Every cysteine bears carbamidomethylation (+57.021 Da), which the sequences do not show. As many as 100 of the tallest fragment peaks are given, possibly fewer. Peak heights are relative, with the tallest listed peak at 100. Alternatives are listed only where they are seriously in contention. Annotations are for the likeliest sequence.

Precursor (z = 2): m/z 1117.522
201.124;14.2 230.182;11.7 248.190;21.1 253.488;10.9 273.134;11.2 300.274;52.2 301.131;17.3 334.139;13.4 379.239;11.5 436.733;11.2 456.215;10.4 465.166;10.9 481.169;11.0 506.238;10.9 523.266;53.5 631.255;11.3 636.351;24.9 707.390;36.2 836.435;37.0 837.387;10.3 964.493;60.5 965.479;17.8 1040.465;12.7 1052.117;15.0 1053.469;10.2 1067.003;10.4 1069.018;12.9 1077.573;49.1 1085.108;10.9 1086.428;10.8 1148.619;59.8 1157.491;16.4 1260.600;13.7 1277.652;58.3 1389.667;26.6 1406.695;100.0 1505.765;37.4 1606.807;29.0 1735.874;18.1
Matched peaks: [(201.124, "internal TV"), (334.139, "b3-H2O"), (465.166, "internal STM(+15.99)E"), (481.169, "b4-H2O"), (506.238, "y4-NH3"), (523.266, "y4"), (636.351, "y5"), (707.390, "y6"), (836.435, "y7"), (964.493, "y8"), (1077.573, "y9"), (1086.428, "b9"), (1148.619, "y10"), (1277.652, "y11"), (1389.667, "y12-NH3"), (1406.695, "y12"), (1505.765, "y13"), (1606.807, "y14"), (1735.874, "y15")]
Hits: {"YSTM(+15.99)ETVEEALQEAINNNR(+6.02)": "confident"}
Matched intensity: 69%; Bond coverage: 12 of 18; Source protein: E3 ISG15--protein ligase HERC5 (HERC5, Q9UII4); Position in protein: 1003-1021; Protein's organism: Homo sapiens; Observed mass: 2233.029 Da; Stretches of unproven order: Y1-M4, N16-R19

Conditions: In terms of species, the sample is from Homo sapiens. Sample conditions: strain: Jurkat (CD22BBz CAR clone) co-incubated with NALM6; material: cells; time: 15 min co-incubation; extract: phosphopeptides (TiO2 and Fe-NTA enrichment); fraction: high pH fraction 5. Enzyme used for proteolysis: trypsin. The peptide ions were fragmented by HCD; the mass spectrometer was Q Exactive HF-X.